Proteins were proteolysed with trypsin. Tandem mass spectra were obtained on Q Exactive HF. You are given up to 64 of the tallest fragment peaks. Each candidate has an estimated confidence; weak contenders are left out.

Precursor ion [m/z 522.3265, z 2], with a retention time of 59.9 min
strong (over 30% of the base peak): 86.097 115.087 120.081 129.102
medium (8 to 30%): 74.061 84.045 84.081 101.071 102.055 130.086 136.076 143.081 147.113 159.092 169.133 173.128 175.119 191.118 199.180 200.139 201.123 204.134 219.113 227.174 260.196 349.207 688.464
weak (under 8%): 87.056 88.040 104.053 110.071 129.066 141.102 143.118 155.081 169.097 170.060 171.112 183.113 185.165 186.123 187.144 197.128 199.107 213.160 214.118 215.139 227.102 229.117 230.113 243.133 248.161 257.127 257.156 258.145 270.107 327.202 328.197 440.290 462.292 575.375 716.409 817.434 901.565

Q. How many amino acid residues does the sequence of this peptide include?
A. 11 amino acid residues.

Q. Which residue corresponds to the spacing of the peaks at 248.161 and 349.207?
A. The peaks are 101.046 apart, matching threonine (T) with residue mass 101.048.

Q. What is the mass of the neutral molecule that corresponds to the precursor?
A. Result 1042.638 Da; calc: (m/z − 1.00728) × 2.

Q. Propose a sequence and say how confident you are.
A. AAGGVILITTK
Est. probability: 99%

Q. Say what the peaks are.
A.
147.113,y1
248.161,y2
349.207,y3
462.292,y4
575.375,y5
688.464,y6
901.565,y9
143.081,b2
257.127,b4
129.102,y1-H2O
130.086,y1-NH3
115.087,a2
214.118,internal GGV
327.202,internal GGVI
74.061,imm(T)
84.081,imm(K-NH3)
86.097,imm(L/I)

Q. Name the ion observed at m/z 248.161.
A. m/z 248.161 is assigned as y2, that is, the last 2 residues (TK), charge 1+.

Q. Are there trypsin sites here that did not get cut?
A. The peptide contains none.

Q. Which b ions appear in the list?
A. b2 and b4.